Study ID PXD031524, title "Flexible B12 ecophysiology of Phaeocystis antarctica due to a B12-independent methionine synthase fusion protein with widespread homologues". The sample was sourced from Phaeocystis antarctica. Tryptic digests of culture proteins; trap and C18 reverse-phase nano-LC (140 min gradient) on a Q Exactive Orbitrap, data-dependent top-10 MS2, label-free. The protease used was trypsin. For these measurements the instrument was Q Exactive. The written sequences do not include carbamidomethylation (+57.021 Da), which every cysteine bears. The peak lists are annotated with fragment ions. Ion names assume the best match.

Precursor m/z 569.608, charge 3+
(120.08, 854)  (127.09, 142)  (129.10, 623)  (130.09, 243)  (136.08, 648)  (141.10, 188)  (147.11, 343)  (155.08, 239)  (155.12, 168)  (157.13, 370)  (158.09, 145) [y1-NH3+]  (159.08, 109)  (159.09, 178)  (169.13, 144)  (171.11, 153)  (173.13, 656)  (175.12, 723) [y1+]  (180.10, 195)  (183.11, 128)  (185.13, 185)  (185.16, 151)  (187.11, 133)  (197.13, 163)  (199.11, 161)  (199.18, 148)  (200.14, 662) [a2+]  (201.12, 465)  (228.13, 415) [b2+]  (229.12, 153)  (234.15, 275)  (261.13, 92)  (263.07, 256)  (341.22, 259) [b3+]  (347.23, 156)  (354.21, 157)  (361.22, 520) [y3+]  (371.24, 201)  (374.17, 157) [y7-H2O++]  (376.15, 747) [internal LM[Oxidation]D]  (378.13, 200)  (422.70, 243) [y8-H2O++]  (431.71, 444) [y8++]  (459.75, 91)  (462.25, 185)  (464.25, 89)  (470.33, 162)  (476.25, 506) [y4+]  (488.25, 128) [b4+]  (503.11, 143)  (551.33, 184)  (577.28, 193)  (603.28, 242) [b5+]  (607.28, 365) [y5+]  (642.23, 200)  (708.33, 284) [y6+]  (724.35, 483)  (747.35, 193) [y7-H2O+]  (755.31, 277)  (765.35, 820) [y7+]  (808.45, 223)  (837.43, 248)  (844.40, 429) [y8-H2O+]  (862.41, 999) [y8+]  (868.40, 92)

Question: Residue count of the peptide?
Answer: Its length is 15 residues.

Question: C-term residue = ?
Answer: Residue: arginine (R).

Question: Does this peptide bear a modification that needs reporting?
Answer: Yes, record oxidation on M4.

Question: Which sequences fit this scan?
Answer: NILM[Oxidation]DLEPGTMDSVR - firm
Likely also present: DNGM[Oxidation]HALIIFDDLSK [z=3] - 147.11 -> y1+, 234.15 -> y2+, 347.23 -> y3+, 462.25 -> y4+, 577.28 -> y5+, 642.23 -> b6+, 724.35 -> y6+, 755.31 -> b7+, 837.43 -> y7+, 868.40 -> b8+